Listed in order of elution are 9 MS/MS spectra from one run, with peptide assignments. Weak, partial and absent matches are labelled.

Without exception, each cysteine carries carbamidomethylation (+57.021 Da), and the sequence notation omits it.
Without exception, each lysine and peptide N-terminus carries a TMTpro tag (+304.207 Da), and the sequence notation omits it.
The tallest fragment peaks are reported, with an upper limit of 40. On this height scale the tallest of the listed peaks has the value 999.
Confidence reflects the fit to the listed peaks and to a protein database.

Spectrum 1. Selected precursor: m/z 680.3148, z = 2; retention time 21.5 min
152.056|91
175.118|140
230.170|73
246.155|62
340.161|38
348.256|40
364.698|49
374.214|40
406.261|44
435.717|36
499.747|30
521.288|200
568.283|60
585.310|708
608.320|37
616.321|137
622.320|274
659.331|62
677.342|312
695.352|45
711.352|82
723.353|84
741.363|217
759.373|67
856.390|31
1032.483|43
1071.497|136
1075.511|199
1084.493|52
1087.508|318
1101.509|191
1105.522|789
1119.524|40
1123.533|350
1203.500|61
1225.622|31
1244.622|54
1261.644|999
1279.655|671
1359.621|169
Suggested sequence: TDSS(+79.97)PNQAR
Probability correct: 99%
Matched intensity: 29%
Peak assignments:
175.118  y1
246.155  y2
340.161  internal-PNQ
374.214  y3
406.261  b1
521.288  b2
568.283  y5-NH3
585.310  y5
608.320  b3
677.342  b4-H3PO4
741.363  y7-H3PO4
856.390  y8-H3PO4
1359.621  precursor

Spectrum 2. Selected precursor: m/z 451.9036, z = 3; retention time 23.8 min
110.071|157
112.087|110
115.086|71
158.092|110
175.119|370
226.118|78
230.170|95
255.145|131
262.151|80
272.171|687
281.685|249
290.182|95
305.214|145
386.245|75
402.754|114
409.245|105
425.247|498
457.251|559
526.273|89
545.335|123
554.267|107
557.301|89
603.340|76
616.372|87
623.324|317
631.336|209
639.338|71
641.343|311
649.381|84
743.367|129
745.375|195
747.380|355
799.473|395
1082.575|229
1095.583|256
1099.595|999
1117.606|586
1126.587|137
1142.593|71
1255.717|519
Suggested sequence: TRAPS(+79.97)PQGR
Probability correct: 98%
Matched intensity: 28%
Peak assignments:
112.087  imm R-NH3
158.092  y1-NH3
175.119  y1
281.685  b2++
305.214  whole tag
457.251  y4
526.273  y5-H3PO4
545.335  b2-NH3
616.372  b3-NH3
623.324  y6-H3PO4
799.473  b5-H3PO4

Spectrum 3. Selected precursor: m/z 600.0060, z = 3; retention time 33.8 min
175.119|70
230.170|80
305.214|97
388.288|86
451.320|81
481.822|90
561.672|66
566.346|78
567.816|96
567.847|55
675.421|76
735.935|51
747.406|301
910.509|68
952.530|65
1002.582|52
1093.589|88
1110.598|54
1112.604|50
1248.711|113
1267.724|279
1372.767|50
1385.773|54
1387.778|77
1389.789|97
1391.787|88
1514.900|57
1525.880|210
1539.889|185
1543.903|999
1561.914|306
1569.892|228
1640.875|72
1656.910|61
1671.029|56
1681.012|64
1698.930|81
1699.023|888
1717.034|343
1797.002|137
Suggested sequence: RKS(+79.97)GDDK
Probability correct: 90%
Matched intensity: 7%
Peak assignments:
305.214  whole tag
451.320  y1
481.822  b3-H3PO4++
566.346  y2
567.847  b5-H3PO4++

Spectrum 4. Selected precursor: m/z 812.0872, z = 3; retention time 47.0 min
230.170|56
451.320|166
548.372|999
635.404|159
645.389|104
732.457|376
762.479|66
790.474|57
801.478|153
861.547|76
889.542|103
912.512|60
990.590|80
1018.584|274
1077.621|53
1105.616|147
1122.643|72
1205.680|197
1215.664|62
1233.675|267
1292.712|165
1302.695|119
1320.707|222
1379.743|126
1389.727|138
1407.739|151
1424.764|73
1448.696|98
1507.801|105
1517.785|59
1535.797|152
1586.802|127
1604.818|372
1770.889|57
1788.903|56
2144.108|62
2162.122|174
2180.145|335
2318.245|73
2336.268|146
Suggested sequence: RETVVESQSSQS(+79.97)PSPK
Probability correct: 98%
Matched intensity: 77%
Peak assignments:
451.320  y1
548.372  y2
635.404  y3
732.457  y4
762.479  a4
790.474  b4
801.478  y5-H3PO4
861.547  a5
889.542  b5
990.590  a6
1018.584  b6
1077.621  a7
1105.616  b7
1205.680  a8
1215.664  b8-H2O
1233.675  b8
1292.712  a9
1302.695  b9-H2O
1320.707  b9
1379.743  a10
1389.727  b10-H2O
1407.739  b10
1507.801  a11
1517.785  b11-H2O
1535.797  b11
1604.818  b12-H3PO4
1788.903  b14-H3PO4

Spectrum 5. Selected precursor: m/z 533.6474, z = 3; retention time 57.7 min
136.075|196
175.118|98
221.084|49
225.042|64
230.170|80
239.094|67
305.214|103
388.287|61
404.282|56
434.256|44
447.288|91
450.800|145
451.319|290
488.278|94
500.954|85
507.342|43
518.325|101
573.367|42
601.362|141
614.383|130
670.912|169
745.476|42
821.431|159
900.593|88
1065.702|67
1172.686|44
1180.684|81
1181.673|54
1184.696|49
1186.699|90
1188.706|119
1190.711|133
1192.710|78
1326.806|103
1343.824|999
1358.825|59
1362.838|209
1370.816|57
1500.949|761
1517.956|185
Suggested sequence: GGS(+79.97)LPPVKR
Probability correct: 90%
Matched intensity: 14%
Peak assignments:
175.118  y1
305.214  whole tag
450.800  y5++
488.278  b3-H3PO4
507.342  y6++
601.362  b4-H3PO4
900.593  y5
1180.684  y7

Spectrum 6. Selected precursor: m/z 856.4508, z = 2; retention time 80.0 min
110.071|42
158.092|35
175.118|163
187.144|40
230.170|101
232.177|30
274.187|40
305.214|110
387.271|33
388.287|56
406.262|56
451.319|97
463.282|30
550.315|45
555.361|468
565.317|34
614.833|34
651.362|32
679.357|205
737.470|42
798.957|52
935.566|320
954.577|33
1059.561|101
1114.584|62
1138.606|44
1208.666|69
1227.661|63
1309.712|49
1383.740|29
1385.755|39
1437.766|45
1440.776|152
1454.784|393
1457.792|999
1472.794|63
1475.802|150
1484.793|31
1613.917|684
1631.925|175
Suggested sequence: TGSEPTLS(+79.97)PALVR
Probability correct: 98%
Matched intensity: 35%
Peak assignments:
158.092  y1-NH3
175.118  y1
274.187  y2
305.214  whole tag
387.271  y3
406.262  b1
463.282  b2
550.315  b3
555.361  y5
651.362  a4
679.357  b4
737.470  y7-H3PO4
935.566  y9-H3PO4
1059.561  b8-H3PO4
1208.666  y12-H3PO4
1227.661  b10-H3PO4

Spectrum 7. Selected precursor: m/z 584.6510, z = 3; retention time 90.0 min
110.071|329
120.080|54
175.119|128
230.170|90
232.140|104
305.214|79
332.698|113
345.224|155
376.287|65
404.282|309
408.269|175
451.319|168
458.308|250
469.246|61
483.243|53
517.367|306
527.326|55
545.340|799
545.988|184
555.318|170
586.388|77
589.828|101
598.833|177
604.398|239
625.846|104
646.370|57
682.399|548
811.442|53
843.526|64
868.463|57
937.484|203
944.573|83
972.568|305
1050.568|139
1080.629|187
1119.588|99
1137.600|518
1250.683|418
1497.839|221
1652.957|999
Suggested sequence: VISLS(+79.97)GEHSIIGR
Probability correct: 99%
Matched intensity: 70%
Peak assignments:
110.071  imm H
175.119  y1
232.140  y2
305.214  whole tag
332.698  y6-H2O++
345.224  y3
376.287  a1
404.282  b1
458.308  y4
469.246  y9-H3PO4++
517.367  b2
527.326  y5-H2O
545.340  y5
555.318  b8-H3PO4++
586.388  b3-H2O
598.833  b9-H3PO4++
604.398  b3
625.846  y12-H3PO4++
682.399  y6
811.442  y7
843.526  b6-H3PO4
868.463  y8
937.484  y9-H3PO4
972.568  b7-H3PO4
1050.568  y10-H3PO4
1137.600  y11-H3PO4
1250.683  y12-H3PO4

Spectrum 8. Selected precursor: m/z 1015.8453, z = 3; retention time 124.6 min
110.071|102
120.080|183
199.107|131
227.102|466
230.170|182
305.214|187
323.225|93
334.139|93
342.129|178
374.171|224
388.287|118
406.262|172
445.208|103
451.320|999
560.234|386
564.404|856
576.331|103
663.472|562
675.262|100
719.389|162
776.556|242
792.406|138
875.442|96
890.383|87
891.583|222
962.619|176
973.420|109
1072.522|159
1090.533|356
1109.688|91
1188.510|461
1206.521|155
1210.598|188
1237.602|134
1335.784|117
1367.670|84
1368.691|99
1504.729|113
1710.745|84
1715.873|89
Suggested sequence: TTS(+79.97)SETNTFLEDPEFADIVLK
Probability correct: 50%
Not ruled out: TTSS(+79.97)ETNTFLEDPEFADIVLK (25%); TT(+79.97)SSETNTFLEDPEFADIVLK (20%)
Same sequence; the site is what is uncertain.
Peak assignments (top candidate):
120.080  imm F
199.107  internal-PE-CO
227.102  internal-PE
305.214  whole tag
334.139  internal-FAD
342.129  internal-EDP
374.171  internal-PEF
406.262  b1
445.208  internal-PEFA
451.320  y1
560.234  internal-PEFAD
564.404  y2
576.331  b3-H3PO4
663.472  y3
776.556  y4
792.406  b5-H3PO4
890.383  b5
891.583  y5
962.619  y6
973.420  b6-H2O
1109.688  y7
1188.510  b8-H2O
1206.521  b8
1335.784  y9
1368.691  b10-H3PO4
1710.745  b12

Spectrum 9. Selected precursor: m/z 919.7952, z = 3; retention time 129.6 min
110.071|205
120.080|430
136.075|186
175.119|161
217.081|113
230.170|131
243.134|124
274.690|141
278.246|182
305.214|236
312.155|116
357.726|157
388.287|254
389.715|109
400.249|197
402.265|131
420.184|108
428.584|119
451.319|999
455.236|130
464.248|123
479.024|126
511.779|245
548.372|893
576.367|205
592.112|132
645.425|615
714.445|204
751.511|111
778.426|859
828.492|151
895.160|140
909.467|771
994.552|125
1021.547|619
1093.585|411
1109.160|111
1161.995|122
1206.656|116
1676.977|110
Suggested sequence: TGLSDMLALESDFFNS(+79.97)PPK
Probability correct: 99%
Matched intensity: 61%
Peak assignments:
120.080  imm F
217.081  internal-ES
243.134  internal-LE
274.690  y2++
305.214  whole tag
357.726  y4-H3PO4++
451.319  y1
548.372  y2
576.367  b3
645.425  y3
714.445  y4-H3PO4
778.426  b5
828.492  y5-H3PO4
909.467  b6
1093.585  b8

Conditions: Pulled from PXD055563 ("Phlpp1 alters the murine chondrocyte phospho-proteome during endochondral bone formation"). Sample: Mus musculus. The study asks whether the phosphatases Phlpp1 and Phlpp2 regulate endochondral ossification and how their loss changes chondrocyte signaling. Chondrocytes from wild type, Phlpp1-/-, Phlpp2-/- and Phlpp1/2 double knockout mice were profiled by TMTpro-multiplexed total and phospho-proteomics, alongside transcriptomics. Conditions of this sample: material: chondrocytes; extract: phosphopeptide enriched (Fe-NTA); fraction: 04. Peptides were generated by digestion with trypsin. The instrument in this experiment was Orbitrap Fusion Lumos.